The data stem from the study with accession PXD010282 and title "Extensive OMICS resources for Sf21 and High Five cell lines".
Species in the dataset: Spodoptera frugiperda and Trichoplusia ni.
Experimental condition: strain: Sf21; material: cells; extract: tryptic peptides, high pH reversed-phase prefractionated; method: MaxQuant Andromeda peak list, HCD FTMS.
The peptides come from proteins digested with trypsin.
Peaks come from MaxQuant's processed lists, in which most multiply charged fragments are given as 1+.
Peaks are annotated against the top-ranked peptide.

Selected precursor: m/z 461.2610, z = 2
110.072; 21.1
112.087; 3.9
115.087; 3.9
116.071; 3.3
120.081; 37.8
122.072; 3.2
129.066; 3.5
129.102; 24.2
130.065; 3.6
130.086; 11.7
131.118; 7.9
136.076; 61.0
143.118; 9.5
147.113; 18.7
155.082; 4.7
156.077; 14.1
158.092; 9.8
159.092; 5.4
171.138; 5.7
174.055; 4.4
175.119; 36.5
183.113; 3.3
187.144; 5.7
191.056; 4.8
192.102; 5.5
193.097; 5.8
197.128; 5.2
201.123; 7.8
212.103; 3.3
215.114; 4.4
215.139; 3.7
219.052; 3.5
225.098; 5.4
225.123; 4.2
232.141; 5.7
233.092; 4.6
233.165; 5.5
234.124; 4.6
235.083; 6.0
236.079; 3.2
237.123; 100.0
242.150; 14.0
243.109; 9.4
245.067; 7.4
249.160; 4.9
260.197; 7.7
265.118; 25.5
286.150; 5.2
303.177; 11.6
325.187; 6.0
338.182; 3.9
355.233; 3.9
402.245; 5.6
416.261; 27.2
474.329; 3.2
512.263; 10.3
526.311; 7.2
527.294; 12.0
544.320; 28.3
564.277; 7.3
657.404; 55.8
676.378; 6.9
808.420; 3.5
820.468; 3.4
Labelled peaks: 112.087 (imm(R-NH3)), 129.066 (AG internal), 136.076 (imm(Y)), 158.092 (y1-NH3), 175.119 (y1), 215.114 (y2-NH3), 232.141 (y2), 237.123 (a2), 242.150 (LQ internal), 265.118 (b2), 286.150 (y3-NH3), 303.177 (y3), 355.233 (LQL internal), 416.261 (y4), 527.294 (y5-NH3), 544.320 (y5), 657.404 (y6), 820.468 (y7)
Best match: TYLQLAGR 99%
Monoisotopic mass: 920.5080 Da
Precursor error: -0.6 ppm
Explained intensity: 54%
Precursor neutral mass: 920.507 Da
Order taken from the database: none